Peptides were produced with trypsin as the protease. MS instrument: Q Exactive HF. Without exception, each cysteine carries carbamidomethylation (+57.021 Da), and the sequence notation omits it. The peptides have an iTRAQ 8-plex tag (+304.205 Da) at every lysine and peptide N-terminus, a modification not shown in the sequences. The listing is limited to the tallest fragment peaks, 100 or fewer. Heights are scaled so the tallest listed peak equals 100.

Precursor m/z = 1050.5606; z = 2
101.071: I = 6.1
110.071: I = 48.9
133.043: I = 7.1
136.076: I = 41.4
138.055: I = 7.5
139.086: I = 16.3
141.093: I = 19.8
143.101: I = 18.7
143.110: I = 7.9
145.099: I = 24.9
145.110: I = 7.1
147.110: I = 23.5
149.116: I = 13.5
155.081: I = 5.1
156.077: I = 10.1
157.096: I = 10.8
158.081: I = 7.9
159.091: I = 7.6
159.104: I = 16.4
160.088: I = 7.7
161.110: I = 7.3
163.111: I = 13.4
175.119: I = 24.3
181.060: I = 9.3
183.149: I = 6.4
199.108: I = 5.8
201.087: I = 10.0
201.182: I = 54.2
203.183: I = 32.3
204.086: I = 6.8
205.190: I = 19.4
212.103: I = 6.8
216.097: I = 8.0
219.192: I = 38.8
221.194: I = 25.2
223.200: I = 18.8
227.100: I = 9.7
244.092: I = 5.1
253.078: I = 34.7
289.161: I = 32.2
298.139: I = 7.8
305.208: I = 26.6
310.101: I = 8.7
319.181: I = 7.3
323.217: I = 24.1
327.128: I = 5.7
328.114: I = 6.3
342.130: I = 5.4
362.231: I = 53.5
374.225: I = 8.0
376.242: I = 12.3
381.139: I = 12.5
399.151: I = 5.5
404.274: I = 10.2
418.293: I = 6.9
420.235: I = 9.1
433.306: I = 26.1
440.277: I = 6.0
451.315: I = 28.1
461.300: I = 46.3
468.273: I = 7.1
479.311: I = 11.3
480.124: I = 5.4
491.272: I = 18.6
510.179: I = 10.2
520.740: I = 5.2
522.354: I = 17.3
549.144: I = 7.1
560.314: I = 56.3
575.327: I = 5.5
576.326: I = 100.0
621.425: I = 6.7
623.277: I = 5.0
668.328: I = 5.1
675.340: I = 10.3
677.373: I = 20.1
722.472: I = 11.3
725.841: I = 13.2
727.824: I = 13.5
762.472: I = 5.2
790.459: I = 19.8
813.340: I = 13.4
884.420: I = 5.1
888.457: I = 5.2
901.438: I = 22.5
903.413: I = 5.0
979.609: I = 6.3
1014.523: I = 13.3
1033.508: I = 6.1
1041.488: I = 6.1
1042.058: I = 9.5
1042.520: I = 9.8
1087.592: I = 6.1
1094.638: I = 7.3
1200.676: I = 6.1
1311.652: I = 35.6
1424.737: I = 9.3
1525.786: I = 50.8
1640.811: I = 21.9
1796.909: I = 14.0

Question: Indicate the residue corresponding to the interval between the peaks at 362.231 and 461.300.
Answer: The spacing comes out at 99.069. That corresponds to valine (V), residue mass 99.068.

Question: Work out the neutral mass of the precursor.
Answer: 2099.107 Da = 2 × (m/z − 1.00728).

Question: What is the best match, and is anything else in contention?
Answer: GVNTLPAELPEDLQGSR
Match confidence: secure, 99%
Other contenders: nothing close

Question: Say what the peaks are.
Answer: 101.07 -> immonium Q | 175.12 -> y1 | 298.14 -> int. PAE | 342.13 -> int. PED | 362.23 -> b1 | 433.31 -> a2 | 461.30 -> b2 | 560.31 -> y5 | 675.34 -> y6 | 901.44 -> y8 | 1014.52 -> y9 | 1042.06 -> precursor-17^2 | 1311.65 -> y12 | 1424.74 -> y13 | 1525.79 -> y14

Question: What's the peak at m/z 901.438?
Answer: The peak at m/z 901.438 is y8: the last 8 residues (PEDLQGSR), charge 1+.

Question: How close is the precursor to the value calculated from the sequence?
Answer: Since the calculated m/z is 1050.5656, the error works out to -4.7 ppm.

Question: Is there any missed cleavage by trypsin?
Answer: Missed sites: 0.

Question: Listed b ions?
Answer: b1 and b2.